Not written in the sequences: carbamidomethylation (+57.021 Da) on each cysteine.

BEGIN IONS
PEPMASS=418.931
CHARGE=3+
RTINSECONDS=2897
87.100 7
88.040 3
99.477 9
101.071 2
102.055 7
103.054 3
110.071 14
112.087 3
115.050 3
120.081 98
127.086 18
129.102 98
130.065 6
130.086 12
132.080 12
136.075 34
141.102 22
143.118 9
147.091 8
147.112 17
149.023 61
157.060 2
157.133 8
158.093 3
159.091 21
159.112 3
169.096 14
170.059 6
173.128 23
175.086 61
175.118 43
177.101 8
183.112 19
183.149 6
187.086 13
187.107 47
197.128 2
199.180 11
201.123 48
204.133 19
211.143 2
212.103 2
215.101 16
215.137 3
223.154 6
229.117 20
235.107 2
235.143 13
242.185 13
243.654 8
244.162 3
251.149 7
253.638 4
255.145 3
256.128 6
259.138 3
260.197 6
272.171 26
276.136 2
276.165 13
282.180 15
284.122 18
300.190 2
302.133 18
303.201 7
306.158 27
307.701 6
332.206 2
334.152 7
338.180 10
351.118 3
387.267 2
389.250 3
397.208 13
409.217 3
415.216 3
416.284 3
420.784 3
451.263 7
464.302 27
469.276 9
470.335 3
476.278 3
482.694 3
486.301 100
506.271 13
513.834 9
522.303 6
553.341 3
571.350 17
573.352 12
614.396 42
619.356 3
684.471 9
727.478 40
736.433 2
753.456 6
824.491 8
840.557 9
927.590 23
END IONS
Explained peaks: 88.040 imm. D, 112.087 imm. R-17, 158.093 y1-17, 175.118 y1, 201.123 a2, 229.117 b2, 235.143 y4-17^2+, 243.654 y4^2+, 259.138 y2-17, 276.165 y2, 284.122 internal DVS-18, 300.190 a3, 302.133 internal DVS, 307.701 y5^2+, 389.250 y3, 397.208 b4-18, 415.216 b4, 420.784 y7^2+, 464.302 y8^2+, 469.276 y4-17, 486.301 y4, 513.834 y9^2+, 571.350 y10^2+, 614.396 y5, 727.478 y6, 840.557 y7, 927.590 y8
Suggested sequence: LDVSLLKPITR [near certain]
Calculated mass: 1253.7707 Da | Explained intensity: 34% | Bonds covered: 10 of 10 | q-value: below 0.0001 | Source protein: Flavin reductase like domain-containing protein (PTTT1_LOCUS26241, A0A8J9SXG1) | Position in protein: 390-400 | Species: Phaeodactylum tricornutum | Precursor neutral mass: 1253.771 Da | Order taken from the database: none

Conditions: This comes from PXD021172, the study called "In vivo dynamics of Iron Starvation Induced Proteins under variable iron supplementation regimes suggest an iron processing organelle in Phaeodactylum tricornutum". Organism of origin: Phaeodactylum tricornutum. Experimental condition: material: cells. Protease used: trypsin. Data acquired on Q Exactive Plus.